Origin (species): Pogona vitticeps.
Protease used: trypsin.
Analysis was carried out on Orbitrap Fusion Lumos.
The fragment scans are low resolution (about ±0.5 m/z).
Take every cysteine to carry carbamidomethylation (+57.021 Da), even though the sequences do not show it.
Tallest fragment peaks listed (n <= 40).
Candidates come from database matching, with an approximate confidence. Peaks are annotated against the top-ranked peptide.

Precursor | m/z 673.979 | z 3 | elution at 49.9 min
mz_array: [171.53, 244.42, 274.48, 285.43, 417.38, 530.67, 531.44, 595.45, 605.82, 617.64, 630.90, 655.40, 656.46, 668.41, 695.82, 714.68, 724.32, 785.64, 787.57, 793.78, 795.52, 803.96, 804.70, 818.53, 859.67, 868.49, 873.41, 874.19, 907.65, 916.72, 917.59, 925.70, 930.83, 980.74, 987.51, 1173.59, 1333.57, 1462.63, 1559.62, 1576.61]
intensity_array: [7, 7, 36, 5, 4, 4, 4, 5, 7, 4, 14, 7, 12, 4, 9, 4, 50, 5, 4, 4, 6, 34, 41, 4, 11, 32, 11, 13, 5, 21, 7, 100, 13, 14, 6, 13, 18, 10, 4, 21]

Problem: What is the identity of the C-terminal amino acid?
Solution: Arginine, i.e. R.

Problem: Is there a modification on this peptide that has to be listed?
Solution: No modification to report.

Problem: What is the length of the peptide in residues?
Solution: A total of 17 residues.

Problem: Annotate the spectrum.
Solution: 171.53 is b2; 274.48 is y2; 285.43 is b3; 595.45 is y9++; 617.64 is y15+++; 630.90 is y10++; 668.41 is prec-H2O+++; 695.82 is y11++; 724.32 is y12++; 803.96 is y13++; 818.53 is y6; 859.67 is y14-H2O++; 868.49 is y14++; 874.19 is b15++; 916.72 is y15-H2O++; 925.70 is y15++; 930.83 is y7-NH3

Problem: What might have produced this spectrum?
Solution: AVNECGEAEIECRLDVR
Certainty: high

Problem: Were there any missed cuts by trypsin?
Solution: The peptide has 1, after R13.

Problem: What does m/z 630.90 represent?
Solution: That's y10++ at m/z 630.90, in other words the last 10 residues (AEIECRLDVR), charge 2+.

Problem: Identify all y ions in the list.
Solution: y2, y6, y9, y10, y11, y12, y13, y14 and y15.